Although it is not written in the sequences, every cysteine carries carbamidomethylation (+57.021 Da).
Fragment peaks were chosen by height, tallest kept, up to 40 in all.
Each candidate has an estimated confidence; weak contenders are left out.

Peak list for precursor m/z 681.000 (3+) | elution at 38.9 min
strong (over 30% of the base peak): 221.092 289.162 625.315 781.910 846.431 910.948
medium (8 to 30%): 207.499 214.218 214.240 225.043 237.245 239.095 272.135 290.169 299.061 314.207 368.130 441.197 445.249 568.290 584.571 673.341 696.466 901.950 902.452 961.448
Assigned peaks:
b2: 221.092
y2-NH3: 272.135
y2: 289.162
K(+72.02)L internal: 314.207
y10++: 568.290
y11++: 625.315
y12-NH3++: 673.341
y13++: 781.910
y14++: 846.431
y15-H2O++: 901.950
y15-H2O++ M+1: 902.452
y15++: 910.948
Candidate peptides:
1. GYEEK(+72.02)LNGNLRPHGDNR: low

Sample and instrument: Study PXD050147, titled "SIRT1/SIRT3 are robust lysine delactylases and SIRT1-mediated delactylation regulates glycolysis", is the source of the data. The sample originates from Homo sapiens. Experimental condition: strain: HepG2; material: cells; health: hepatoblastoma; genotype: SIRT1 knockout; extract: lysine lactylation peptide enrichment (pan anti-Kla). Proteolytic enzyme: trypsin. MS instrument: Q Exactive HF | fragmentation: HCD.